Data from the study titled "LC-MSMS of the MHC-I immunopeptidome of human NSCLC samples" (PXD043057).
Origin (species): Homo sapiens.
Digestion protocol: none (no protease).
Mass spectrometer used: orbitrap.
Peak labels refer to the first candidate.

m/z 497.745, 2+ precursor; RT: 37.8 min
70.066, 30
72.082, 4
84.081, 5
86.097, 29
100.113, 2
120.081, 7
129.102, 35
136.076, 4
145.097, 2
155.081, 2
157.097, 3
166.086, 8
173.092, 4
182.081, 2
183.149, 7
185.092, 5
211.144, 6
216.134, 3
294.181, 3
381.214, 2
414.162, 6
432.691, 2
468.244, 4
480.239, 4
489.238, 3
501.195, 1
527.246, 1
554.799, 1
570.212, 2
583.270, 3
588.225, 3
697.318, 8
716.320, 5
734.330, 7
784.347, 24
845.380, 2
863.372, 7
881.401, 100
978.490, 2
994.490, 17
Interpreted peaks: y1 +F at 166.086; y2 +K at 294.181; y3 +S at 381.214; y4 +S at 468.244; y5 +D at 583.270; y6 +N at 697.318; y7 +S at 784.347; y8 +P at 881.401; b2 +LP at 211.144; b5 +SND at 527.246; y8-NH3^2+ at 432.691; a2 at 183.149; p-NH3^2+ at 489.238; p at 994.490; int(PS-CO) at 157.097; int(PS) at 185.092; int(SK) at 216.134; int(PSND) at 414.162; int(PSNDS) at 501.195; int(PSNDSS) at 588.225; imm P at 70.066; imm K-NH3 at 84.081; imm L/I at 86.097; imm F at 120.081
Best hit: LPSNDSSKF (99%)
PTMs: none | Elemental formula: C43H67N11O16 | Share of listed intensity explained: 77% | Bond coverage: 8 of 8 | Source protein: Nucleolar transcription factor 1 (UBTF, P17480) | Protein's organism: Homo sapiens